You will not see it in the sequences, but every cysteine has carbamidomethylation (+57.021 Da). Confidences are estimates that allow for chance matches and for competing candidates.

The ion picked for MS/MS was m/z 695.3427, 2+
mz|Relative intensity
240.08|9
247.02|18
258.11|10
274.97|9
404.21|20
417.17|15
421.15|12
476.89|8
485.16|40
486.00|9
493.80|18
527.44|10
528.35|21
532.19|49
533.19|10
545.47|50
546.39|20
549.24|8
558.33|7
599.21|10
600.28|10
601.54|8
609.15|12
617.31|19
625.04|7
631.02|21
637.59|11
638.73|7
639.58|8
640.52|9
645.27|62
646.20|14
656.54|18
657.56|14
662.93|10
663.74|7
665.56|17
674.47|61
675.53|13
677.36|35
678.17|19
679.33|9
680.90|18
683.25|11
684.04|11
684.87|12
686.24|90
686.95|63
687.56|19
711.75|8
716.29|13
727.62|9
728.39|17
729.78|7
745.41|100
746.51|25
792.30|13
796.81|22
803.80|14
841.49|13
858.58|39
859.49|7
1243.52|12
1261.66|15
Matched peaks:
417.17  y(3) +NRK
545.47  y(4) +Q
674.47  y(5) +E
745.41  y(6) +A
858.58  y(7) +L
493.80  y(8)^2+ +Q
558.33  y(9)^2+ +E
274.97  b(2) +[-17.0265]-QY
404.21  b(3) +E
532.19  b(4) +Q
645.27  b(5) +L
716.29  b(6) +A
1243.52  b(10)
527.44  y(4)-H2O
528.35  y(4)-NH3
728.39  y(6)-NH3
841.49  y(7)-NH3
1261.66  y(10)-NH3
258.11  b(2)-NH3
247.02  a(2)
686.24  precursor-H2O^2+
533.19  b(4) M+1
546.39  y(4) M+1
646.20  b(5) M+1
675.53  y(5) M+1
746.51  y(6) M+1
859.49  y(7) M+1
What it could be: {"[-17.0265]-QYEQLAEQNRK": 0.99}
PTMs: ammonia loss on the N-terminus; Calculated monoisotopic mass: 1388.6684 Da; Intensity explained: 57%; Backbone bonds with an ion: 8 of 10; Protein match: Keratin, type I cytoskeletal 10 (KRT10, P13645); Residues: 324-334

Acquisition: The biological material was derived from Homo sapiens. The sample: strain: BT474; material: isolated integrin-associated adhesion complexes. Measurements were performed with LTQ FT as the instrument. MS2 resolution: low (0.5 m/z tolerance).